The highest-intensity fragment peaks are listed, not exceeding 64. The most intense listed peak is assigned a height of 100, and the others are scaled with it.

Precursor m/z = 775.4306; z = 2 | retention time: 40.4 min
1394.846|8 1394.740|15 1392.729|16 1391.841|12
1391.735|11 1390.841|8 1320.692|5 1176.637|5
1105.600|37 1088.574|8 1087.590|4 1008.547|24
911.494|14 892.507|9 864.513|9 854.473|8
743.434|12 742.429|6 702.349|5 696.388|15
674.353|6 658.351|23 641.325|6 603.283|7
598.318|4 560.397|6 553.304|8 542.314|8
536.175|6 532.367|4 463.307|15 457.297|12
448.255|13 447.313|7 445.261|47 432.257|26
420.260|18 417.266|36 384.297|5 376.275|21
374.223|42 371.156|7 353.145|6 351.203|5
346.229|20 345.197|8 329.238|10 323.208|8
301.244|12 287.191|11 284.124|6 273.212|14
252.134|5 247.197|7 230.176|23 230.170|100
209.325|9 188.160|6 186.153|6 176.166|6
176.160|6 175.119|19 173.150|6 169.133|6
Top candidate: [TMT6plex]-GSAPPGPVPEGSIR (almost certain)
Share of listed intensity explained: 60%
Backbone bonds with an ion: 9 of 13
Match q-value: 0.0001
Source protein: Glutathione S-transferase omega-1 (GSTO1, P78417)
Order taken from the database: P7-V8, P9-E10, G11-I13
Identified fragments: y1 (175.119), y4 (432.257), y6 (658.351), y8 (854.473), y9 (911.494), y10 (1008.547), y11 (1105.600), y11^2 (553.304), y12 (1176.637), b1 (287.191), b2 (374.223), b3 (445.261), b4 (542.314), b6 (696.388), b8 (892.507), y6-17 (641.325), y11-18 (1087.590), y11-17 (1088.574), a2 (346.229), a3 (417.266), a8 (864.513), internal-PPG (252.134), internal-PEG (284.124), internal-PGPV (351.203), internal-PEGS (371.156), internal-PPGPV (448.255), whole tag (230.170)

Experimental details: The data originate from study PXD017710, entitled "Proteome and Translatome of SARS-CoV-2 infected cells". The analysed material came from Homo sapiens. The sample: run type: fraction series; material: cells; fraction: 3. Enzymatic digestion was performed using trypsin. How were the spectra acquired? On Q Exactive HF, using HCD.